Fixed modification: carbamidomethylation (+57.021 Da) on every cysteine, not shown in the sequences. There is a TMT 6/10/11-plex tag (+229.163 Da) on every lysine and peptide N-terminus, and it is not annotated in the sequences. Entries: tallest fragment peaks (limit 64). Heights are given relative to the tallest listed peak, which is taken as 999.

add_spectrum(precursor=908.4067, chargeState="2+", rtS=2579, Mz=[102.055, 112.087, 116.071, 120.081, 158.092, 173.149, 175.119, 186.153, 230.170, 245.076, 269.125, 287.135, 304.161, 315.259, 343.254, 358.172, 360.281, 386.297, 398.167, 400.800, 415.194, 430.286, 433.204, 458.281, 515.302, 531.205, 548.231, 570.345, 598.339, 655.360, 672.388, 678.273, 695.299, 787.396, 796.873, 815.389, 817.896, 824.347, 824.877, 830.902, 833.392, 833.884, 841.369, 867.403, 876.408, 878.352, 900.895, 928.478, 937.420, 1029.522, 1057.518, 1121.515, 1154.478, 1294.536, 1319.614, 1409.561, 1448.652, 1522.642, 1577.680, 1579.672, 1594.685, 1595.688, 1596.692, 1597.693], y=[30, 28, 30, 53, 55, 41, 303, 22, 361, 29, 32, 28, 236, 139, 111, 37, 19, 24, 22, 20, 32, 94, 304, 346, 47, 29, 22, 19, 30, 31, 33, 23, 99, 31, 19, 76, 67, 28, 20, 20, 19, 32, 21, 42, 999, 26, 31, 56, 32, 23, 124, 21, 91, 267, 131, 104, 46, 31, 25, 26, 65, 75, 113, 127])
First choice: LDGM(ox)GCLEFDEER
ID confidence: secure, 99%
Next best: -
Mods: oxidation on M4
Formula: C72[13C]4H119N18[15N]O28S2
Calculated mass: 1814.8018 Da
Intensity explained: 79%
Bonds covered: 11 of 12
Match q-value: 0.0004
Protein: Core-binding factor subunit beta (Cbfb, A6IYM1)
Residues: 119-131
Precursor neutral mass: 1814.799 Da
Peak assignments:
* 102.055 = imm. E
* 112.087 = imm. R-NH3
* 120.081 = imm. F
* 158.092 = y1-NH3
* 175.119 = y1
* 230.170 = tag ion
* 287.135 = y2-NH3
* 304.161 = y2
* 315.259 = a1
* 343.254 = b1
* 415.194 = y3-H2O
* 430.286 = a2
* 433.204 = y3
* 458.281 = b2
* 515.302 = b3
* 531.205 = y4-NH3
* 548.231 = y4
* 598.339 = b4-CH4SO
* 655.360 = b5-CH4SO
* 678.273 = y5-NH3
* 695.299 = y5
* 815.389 = b6-CH4SO
* 824.347 = y6
* 876.408 = parent-CH4SO++
* 928.478 = b7-CH4SO
* 937.420 = y7
* 1057.518 = b8-CH4SO
* 1121.515 = b8
* 1154.478 = y9
* 1294.536 = y11-CH4SO
* 1319.614 = b10-CH4SO
* 1409.561 = y12-CH4SO
* 1448.652 = b11-CH4SO

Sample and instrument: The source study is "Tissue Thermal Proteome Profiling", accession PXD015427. Biological source: Rattus norvegicus. Digestion was done with trypsin. Peptides were fragmented with HCD and the spectra were recorded on Q Exactive.